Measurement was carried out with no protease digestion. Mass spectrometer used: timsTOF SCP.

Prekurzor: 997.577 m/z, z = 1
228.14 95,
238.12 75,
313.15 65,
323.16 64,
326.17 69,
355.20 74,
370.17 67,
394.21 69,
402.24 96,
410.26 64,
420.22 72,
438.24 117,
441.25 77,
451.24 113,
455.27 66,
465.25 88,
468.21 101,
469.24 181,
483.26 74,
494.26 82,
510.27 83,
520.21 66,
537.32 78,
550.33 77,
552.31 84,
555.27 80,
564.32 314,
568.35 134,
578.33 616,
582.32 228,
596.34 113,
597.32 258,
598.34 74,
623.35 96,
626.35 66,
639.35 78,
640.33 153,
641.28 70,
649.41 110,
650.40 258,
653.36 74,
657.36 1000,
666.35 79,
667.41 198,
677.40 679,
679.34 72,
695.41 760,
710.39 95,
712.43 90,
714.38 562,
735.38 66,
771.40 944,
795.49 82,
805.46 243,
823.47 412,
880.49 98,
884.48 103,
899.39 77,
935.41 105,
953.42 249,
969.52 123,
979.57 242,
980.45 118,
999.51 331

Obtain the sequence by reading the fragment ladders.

At charge 1+, a precursor m/z of 997.577 gives a neutral mass of 996.570 Da.

y series from the C-terminal end, starting value H2O + H+ (19.018):
y ion 402.24: +383.22 = an unassigned stretch
y ion 657.36: +255.12 = an unassigned stretch
y ion 714.38: +57.02 = G
y ion 771.40: +57.02 = G
y ion 884.48: +113.08 = L/I
Step from the last y ion to MH+: 113.10 = L/I

Stepping through the b ions from the N-terminus, beginning from a proton (1.007):
b ion 596.34: +595.33 = an unassigned stretch
b ion 695.41: +99.07 = V
b ion 823.47: +128.06 = Q
b ion 880.49: +57.02 = G
From the final b ion to the full peptide (MH+, water subtracted): 99.08 = V

From these steps alone: LLGG{255.12}VQGV. Each L may be isoleucine.

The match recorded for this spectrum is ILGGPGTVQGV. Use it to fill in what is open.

255.12: PGT, 255.122 by calculation
Its calculated mass is 996.560 Da, and the precursor gives 996.570.

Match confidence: 99%
Peak annotations: {"402.24": "y4", "657.36": "y7", "714.38": "y8", "771.40": "y9", "884.48": "y10", "596.34": "b7", "695.41": "b8", "823.47": "b9", "880.49": "b10", "639.35": "y7-H2O", "640.33": "y7-NH3", "578.33": "b7-H2O", "677.40": "b8-H2O", "805.46": "b9-H2O", "568.35": "a7", "667.41": "a8", "979.57": "p-H2O", "228.14": "int. VQ", "313.15": "int. GPGT", "355.20": "int. PGTV", "483.26": "int. PGTVQ"}